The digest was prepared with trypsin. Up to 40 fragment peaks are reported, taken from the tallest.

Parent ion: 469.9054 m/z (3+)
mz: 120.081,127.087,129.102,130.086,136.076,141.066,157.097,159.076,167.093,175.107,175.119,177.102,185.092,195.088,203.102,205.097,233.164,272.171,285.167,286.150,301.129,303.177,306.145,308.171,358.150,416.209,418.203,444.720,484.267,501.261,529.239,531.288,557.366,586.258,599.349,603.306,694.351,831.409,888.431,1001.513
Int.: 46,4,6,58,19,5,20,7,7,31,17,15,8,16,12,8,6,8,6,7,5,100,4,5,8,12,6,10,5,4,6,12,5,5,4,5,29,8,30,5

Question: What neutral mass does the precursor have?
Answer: 1406.694 Da, from (m/z − 1.00728) × 3.

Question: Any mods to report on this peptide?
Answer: No, nothing to report.

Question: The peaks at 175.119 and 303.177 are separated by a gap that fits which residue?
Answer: Here the gap is 128.058, a match for glutamine (Q) with its residue mass of 128.059.

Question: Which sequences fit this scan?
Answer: TTGFIGHYLDQR
Confidence: very strong

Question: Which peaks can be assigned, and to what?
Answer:
175.119: y1+
303.177: y2+
418.203: y3+
531.288: y4+
694.351: y5+
831.409: y6+
416.209: y6++
888.431: y7+
444.720: y7++
1001.513: y8+
501.261: y8++
603.306: y10++
203.102: b2+
285.167: y2-H2O+
286.150: y2-NH3+
185.092: b2-H2O+
175.107: a2+
141.066: internal TG-H2O
159.076: internal TG
167.093: internal GH-CO
177.102: internal GF-CO
195.088: internal GH
205.097: internal GF
301.129: internal HY
306.145: internal TGF
308.171: internal IGH
358.150: internal GHY
529.239: internal HYLD
120.081: F immonium
136.076: Y immonium

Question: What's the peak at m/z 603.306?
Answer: The identity of the m/z 603.306 peak is y10++: the last 10 residues (GFIGHYLDQR), charge 2+.

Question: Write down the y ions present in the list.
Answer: y1, y2, y3, y4, y5, y6, y7, y8 and y10.

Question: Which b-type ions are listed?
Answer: b2.

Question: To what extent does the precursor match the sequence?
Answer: Computed m/z 469.9054, giving +0.1 ppm error.